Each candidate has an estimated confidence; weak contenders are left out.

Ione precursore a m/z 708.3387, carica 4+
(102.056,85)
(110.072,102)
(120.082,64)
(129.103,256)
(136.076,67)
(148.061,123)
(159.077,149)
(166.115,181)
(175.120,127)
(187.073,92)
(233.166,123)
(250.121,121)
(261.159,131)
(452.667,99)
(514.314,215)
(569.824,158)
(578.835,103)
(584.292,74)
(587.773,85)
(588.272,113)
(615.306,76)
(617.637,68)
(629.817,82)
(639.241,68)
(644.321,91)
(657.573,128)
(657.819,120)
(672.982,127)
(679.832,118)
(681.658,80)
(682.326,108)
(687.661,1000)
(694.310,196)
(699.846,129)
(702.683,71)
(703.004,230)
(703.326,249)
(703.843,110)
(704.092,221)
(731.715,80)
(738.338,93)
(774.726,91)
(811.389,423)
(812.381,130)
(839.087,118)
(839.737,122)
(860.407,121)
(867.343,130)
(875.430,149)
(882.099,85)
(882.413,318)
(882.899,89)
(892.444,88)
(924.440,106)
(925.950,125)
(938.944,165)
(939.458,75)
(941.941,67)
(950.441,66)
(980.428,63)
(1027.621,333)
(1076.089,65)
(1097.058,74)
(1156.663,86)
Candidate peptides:
1. DAEGHEVELTKGNYLHFMESPDRR (confidence 0.90)
PTMs: none; Molecular formula: C121H184N36O41S; Calculated monoisotopic mass: 2829.3140 Da; Matched intensity: 31%; Backbone bonds with an ion: 11 of 23; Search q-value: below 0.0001
Identified fragments: 102.056 imm E, 110.072 imm H, 120.082 imm F, 136.076 imm Y, 159.077 a2, 166.115 y2++, 175.120 y1, 187.073 b2, 587.773 y9++, 588.272 y9++ 13C, 617.637 y15+++, 639.241 b6, 644.321 y10++, 682.326 b13-NH3++, 703.843 parent-H2O++++, 704.092 parent-NH3++++, 811.389 y13++, 839.087 y21+++, 867.343 b8, 875.430 y14++, 882.099 y22+++, 925.950 y15++, 980.428 b9

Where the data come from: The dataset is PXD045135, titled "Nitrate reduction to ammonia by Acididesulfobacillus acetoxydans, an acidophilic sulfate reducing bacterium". Derived from Acididesulfobacillus acetoxydans. Sample conditions: strain: DSM 29876; material: cells; medium: anoxic basal medium with glycerol and yeast extract; time: mid-exponential phase; treatment: sulfate as electron acceptor (20 mM sulfate). Protease used: trypsin. Measured on Orbitrap Exploris 480 (HCD).